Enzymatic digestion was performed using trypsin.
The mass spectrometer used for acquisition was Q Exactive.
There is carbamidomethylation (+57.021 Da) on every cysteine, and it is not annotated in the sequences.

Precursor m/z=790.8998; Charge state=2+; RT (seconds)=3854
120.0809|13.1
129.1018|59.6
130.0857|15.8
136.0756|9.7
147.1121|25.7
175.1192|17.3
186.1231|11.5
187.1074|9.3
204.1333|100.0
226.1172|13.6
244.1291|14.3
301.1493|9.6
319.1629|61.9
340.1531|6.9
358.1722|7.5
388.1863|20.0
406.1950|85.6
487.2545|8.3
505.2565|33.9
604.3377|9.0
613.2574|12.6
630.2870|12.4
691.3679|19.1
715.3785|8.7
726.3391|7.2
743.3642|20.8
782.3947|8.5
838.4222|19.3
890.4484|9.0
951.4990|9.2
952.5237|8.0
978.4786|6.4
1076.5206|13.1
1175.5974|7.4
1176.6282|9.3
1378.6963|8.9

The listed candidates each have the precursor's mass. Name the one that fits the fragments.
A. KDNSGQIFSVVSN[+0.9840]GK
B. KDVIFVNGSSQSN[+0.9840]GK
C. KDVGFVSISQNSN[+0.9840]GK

The answer is A. b and y ions matched to peaks: 16 for A, 6 for B and 6 for C.

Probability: 99%
Identified fragments: y2 at 204.13 | y4 at 406.20 | y3 at 319.16 | y1-H2O at 129.10 | y5 at 505.26 | y1 at 147.11 | b7 at 743.36 | y4-H2O at 388.19 | y8 at 838.42 | y7 at 691.37 | y1-NH3 at 130.09 | b2 at 244.13 | b2-H2O at 226.12 | b10 at 1076.52 | immonium F at 120.08 | b6-NH3 at 613.26 | b6 at 630.29 | y2-H2O at 186.12 | y3-H2O at 301.15 | y2-NH3 at 187.11 | y9 at 951.50 | y6 at 604.34 | b8 at 890.45 | prec-NH3^2 at 782.39 | y5-H2O at 487.25 | b3 at 358.17 | b11 at 1175.60 | b7-NH3 at 726.34